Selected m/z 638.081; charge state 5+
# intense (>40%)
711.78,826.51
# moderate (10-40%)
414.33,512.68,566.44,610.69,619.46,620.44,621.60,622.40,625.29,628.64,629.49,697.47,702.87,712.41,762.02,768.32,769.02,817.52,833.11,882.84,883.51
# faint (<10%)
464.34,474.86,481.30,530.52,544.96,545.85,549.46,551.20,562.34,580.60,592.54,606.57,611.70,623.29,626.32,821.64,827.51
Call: K[Label:13C(6)15N(2)]DTHENEVESTDEEIYQSEDNHQEHK[Label:13C(6)15N(2)] (probable)
Formula: C117[13C]12H192N34[15N]4O56; Calculated monoisotopic mass: 3185.3628 Da; From protein: Cell division protein FtsA (ftsA, P63764); Protein's organism: Staphylococcus aureus
Fragment ions: {"481.30": "b8++", "549.46": "y4", "566.44": "y9++", "619.46": "b5", "697.47": "b12++", "711.78": "y11++", "762.02": "b13++", "768.32": "y12++", "817.52": "b14-H2O++", "826.51": "b14++", "833.11": "y13++", "882.84": "b15++"}

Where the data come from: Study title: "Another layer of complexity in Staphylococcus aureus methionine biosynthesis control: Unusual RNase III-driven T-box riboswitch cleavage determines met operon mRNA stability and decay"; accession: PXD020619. The material is from Staphylococcus aureus subsp. aureus str. Newman. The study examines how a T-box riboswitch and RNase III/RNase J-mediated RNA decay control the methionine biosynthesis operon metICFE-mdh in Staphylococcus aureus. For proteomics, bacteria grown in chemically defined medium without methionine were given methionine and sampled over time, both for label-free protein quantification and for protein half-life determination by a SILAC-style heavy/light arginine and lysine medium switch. For digestion, trypsin was used. Fragmentation: CID. Fragment tolerance: 0.5 m/z.